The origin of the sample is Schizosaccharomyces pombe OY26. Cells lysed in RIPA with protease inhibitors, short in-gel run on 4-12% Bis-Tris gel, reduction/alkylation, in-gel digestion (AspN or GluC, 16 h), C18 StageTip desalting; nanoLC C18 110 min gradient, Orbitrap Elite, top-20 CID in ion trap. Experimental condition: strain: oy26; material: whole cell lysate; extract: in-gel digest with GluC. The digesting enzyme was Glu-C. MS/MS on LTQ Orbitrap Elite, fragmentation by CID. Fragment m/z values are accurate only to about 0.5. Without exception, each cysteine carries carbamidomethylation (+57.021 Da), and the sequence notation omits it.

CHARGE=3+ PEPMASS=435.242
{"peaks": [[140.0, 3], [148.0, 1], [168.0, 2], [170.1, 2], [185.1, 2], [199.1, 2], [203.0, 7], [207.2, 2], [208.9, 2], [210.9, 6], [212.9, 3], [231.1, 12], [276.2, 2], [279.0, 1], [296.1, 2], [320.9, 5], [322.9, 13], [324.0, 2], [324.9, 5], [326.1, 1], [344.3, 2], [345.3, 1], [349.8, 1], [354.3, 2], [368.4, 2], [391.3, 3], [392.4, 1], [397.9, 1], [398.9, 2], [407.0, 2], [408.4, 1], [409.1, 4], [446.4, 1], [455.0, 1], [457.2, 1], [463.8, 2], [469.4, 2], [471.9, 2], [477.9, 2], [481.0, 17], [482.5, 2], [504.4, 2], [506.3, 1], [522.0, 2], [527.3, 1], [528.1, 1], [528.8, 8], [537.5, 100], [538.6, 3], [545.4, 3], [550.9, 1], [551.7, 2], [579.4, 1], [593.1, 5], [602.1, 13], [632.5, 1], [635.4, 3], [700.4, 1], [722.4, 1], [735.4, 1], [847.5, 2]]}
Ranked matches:
1) TELLSQKLDKE, confident
Modifications: none
Formula: C56H98N14O21
Intensity explained: 56%
Protein's organism: Schizosaccharomyces pombe
Order taken from the database: S5-L8, D9-E11
Peak assignments: a2 203.0, b2 231.1, b3 344.3, y3 391.3, y8++ 481.0, y9++ 537.5, y10++ 602.1, y7 847.5